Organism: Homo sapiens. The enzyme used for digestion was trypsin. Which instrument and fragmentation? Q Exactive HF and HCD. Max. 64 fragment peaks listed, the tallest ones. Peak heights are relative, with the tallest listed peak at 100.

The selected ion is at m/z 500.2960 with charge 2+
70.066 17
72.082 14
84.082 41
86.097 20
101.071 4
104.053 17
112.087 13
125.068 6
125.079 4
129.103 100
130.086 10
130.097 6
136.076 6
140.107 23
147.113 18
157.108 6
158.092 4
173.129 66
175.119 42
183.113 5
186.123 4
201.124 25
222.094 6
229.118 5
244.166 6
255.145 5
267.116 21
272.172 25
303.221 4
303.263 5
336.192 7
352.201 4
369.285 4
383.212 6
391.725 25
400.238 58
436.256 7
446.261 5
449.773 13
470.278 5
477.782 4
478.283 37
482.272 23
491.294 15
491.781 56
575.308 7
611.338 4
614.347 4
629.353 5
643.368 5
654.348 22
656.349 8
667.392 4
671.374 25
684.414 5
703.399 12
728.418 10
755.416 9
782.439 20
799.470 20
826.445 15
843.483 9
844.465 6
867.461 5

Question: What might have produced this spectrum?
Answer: TVKGWRPR
Match probability: 0.99

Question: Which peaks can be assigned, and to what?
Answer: 173.129 -> a2 | 400.238 -> y6^2 | 491.781 -> p-NH3^2 | 175.119 -> y1 | 84.082 -> imm. K-NH3 | 391.725 -> y6-NH3^2 | 272.172 -> y2 | 201.124 -> b2 | 671.374 -> y5 | 654.348 -> y5-NH3 | 799.470 -> y6 | 782.439 -> y6-NH3 | 70.066 -> imm. P | 491.294 -> p-H2O^2 | 72.082 -> imm. V | 449.773 -> y7^2 | 112.087 -> imm. R-NH3 | 728.418 -> b6 | 336.192 -> y5^2 | 157.108 -> y1-H2O | 255.145 -> y2-NH3 | 183.113 -> b2-H2O | 186.123 -> internal KG | 614.347 -> y4 | 158.092 -> y1-NH3

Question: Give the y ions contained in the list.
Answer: y1, y2, y4, y5, y6 and y7.

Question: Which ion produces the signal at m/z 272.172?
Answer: m/z 272.172 is assigned as y2, that is, the last 2 residues (PR), charge 1+.

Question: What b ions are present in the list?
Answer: b2 and b6.

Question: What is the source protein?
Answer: U1 small nuclear ribonucleoprotein 70 kDa (SNRNP70, P08621), residues 183 to 190.